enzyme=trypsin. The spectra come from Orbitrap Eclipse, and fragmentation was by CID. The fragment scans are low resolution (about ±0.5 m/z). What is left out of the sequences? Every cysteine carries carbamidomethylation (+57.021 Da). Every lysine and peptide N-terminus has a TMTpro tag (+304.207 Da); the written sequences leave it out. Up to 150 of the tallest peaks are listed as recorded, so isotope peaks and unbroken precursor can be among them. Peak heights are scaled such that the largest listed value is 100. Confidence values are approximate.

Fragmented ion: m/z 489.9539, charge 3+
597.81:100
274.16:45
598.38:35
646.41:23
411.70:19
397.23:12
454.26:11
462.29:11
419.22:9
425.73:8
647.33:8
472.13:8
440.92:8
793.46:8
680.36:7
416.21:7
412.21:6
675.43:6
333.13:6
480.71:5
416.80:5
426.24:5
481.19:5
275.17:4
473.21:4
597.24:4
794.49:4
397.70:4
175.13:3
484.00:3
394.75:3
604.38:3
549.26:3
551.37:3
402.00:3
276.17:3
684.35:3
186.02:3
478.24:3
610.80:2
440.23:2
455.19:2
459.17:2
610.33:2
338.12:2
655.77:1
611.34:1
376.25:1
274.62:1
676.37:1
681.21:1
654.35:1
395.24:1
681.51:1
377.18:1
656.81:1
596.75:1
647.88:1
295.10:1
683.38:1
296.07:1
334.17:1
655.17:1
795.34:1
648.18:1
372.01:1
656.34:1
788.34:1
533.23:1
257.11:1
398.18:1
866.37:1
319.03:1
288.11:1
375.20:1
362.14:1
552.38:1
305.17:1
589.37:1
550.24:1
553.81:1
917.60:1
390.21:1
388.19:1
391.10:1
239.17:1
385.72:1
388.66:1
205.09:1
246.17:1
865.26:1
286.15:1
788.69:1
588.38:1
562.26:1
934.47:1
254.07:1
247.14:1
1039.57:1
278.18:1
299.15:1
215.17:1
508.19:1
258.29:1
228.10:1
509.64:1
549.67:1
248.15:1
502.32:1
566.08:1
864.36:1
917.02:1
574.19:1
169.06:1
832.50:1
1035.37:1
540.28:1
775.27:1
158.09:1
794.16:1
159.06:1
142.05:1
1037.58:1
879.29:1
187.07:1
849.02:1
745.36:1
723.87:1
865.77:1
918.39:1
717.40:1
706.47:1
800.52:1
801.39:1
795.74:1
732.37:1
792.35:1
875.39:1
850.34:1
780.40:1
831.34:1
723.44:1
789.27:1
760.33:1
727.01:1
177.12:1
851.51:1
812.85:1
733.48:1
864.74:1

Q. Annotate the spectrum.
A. [(597.81, "b9++"), (274.16, "y2"), (646.41, "y6"), (411.70, "b5++"), (397.23, "y7++"), (647.33, "y6 iso1"), (793.46, "y7"), (675.43, "b4"), (175.13, "y1"), (440.23, "b6++"), (676.37, "b4 iso1")]

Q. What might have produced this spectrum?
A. AVSIFGSVEVR (confidence 0.99)

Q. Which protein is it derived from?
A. Uncharacterized protein (KY5_5171, A0A291QEQ5), residues 152 to 162.

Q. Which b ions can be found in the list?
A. b4, b5, b6 and b9.

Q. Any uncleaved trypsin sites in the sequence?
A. No.